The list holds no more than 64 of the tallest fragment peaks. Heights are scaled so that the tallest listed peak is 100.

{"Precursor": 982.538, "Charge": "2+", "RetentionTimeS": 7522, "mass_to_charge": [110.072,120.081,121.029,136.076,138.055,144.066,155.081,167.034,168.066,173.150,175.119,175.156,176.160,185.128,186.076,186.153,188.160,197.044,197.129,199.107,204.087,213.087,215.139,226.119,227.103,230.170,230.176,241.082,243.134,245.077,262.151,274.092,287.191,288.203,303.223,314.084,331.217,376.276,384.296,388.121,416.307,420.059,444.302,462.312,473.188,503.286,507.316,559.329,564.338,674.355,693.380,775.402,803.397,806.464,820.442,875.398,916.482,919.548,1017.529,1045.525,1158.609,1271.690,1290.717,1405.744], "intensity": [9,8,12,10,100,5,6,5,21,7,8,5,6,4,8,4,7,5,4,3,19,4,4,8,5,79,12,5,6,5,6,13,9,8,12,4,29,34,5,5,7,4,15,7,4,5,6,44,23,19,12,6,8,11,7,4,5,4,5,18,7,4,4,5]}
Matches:
1. [TMT6plex]-TLN[Deamidated]DELEIIEGMK[TMT6plex] (firm, 99%)
PTMs: a TMT 6/10/11-plex tag on the N-terminus, deamidation on N3 and a TMT 6/10/11-plex tag on K13; Elemental formula: C80[13C]8H148N16[15N]2O29S; Intensity explained: 49%; Bonds covered: 12 of 12; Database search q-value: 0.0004; Protein match: 60 kDa heat shock protein, mitochondrial (HSPD1, P10809); Protein positions: 206-218; Organism: Homo sapiens; Neutral mass: 1963.061 Da; Residues whose order the peaks leave open: none
Fragment matches:
whole tag 230.170
a(1)+ 303.223
b(1)+ 331.217
y(1)+ 376.276
a(2)+ 416.307
b(2)+ 444.302
int(LN[Deamidated]DE) 473.188
y(2)+ 507.316
b(3)+ 559.329
y(3)+ 564.338
b(4)+ 674.355
y(4)+ 693.380
a(5)+ 775.402
b(5)+ 803.397
y(5)+ 806.464
b(6)+ 916.482
y(6)+ 919.548
a(7)+ 1017.529
b(7)+ 1045.525
b(8)+ 1158.609
b(9)+ 1271.690
y(9)+ 1290.717
y(10)+ 1405.744

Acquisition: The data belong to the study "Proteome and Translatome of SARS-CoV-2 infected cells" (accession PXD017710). The specimen is from Homo sapiens. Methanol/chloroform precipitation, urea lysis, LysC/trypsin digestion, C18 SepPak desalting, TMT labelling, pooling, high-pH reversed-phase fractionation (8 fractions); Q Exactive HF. Recorded for this sample: run type: fraction series; material: cells; fraction: 2. Proteins were proteolysed with trypsin. Mass spectrometer Q Exactive HF, fragmentation HCD.